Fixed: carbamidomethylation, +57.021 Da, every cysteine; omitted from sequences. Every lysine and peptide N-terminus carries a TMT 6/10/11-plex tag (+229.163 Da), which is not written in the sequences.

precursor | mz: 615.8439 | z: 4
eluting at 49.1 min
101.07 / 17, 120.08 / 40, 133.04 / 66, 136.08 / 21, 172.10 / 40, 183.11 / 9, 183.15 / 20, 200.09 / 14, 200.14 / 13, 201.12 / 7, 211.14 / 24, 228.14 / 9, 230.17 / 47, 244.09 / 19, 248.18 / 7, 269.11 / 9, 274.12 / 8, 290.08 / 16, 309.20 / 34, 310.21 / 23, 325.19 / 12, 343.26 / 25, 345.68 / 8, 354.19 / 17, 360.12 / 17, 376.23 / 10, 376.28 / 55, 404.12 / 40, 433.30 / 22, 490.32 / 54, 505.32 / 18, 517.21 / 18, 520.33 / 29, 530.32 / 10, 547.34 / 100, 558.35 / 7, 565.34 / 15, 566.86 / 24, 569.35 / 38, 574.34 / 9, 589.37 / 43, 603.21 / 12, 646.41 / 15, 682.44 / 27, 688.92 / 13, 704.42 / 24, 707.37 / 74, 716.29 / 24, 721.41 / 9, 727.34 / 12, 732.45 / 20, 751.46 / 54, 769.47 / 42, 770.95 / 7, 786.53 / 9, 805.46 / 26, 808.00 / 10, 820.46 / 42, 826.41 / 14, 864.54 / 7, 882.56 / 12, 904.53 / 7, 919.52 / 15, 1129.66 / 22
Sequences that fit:
1. IPEISIQDMTAQVTSPSGK 0.99
Mass error: +4.8 ppm
Bond coverage: 12 of 18
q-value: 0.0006
Protein match: Filamin A (Flna, A0A8I5ZV49)
Location: 2166-2184
Species: Rattus norvegicus
Observed mass: 2459.346 Da
Identified fragments:
ion	m/z
imm Q	101.07
cleaved tag	230.17
y4^2	309.20
b1	343.26
y1	376.28
y2	433.30
y3	520.33
b3	569.35
b4	682.44
y5	704.42
b5-H2O	751.46
b5	769.47
y6	805.46
b6-H2O	864.54
b6	882.56
y7	904.53

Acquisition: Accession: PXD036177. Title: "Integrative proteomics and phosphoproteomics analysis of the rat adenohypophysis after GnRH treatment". In terms of species, the sample is from Rattus norvegicus. Recorded for this sample: material: adenohypophysis; multiplexed conditions: negative control and GnRH (gonadorelin) treated. Protease used: trypsin. Fragmentation: HCD; instrument: Q Exactive HF.